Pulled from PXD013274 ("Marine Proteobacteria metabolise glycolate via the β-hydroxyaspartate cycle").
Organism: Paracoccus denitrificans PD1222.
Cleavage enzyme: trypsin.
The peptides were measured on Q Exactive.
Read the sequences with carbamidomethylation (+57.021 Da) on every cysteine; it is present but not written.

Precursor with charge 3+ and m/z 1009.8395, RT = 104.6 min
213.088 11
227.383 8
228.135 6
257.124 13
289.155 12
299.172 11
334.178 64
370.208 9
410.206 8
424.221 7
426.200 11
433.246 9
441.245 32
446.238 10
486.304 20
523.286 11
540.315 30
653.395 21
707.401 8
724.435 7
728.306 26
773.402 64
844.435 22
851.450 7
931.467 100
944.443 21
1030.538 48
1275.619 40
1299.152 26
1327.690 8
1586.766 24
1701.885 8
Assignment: ALNAAVIAGVM[Oxidation]QATNPDVNMVSAPVMAAER
Estimated probability: 0.90
Close rivals: -
Chemical formula: C127H215N37O42S3 | Intensity explained: 68% | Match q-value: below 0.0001 | Source protein: D-3-phosphoglycerate dehydrogenase (Pden_0814, A1B082) | Taxon: Paracoccus denitrificans | Order not shown by the fragments: A1-N3, G9-N15, P16-V18, N19-M20, P24-M26, A27-R30
Fragment matches:
m/z 931.467: y9
m/z 773.402: y7
m/z 1030.538: y10
m/z 1275.619: y12
m/z 441.245: b5
m/z 540.315: b6
m/z 1586.766: y15
m/z 844.435: y8
m/z 653.395: b7
m/z 257.124: int(NAA)
m/z 426.200: int(NPDV)
m/z 523.286: b6-NH3
m/z 299.172: b3
m/z 213.088: int(PD)
m/z 446.238: y4
m/z 370.208: b4
m/z 724.435: b8
m/z 424.221: b5-NH3
m/z 228.135: int(LN)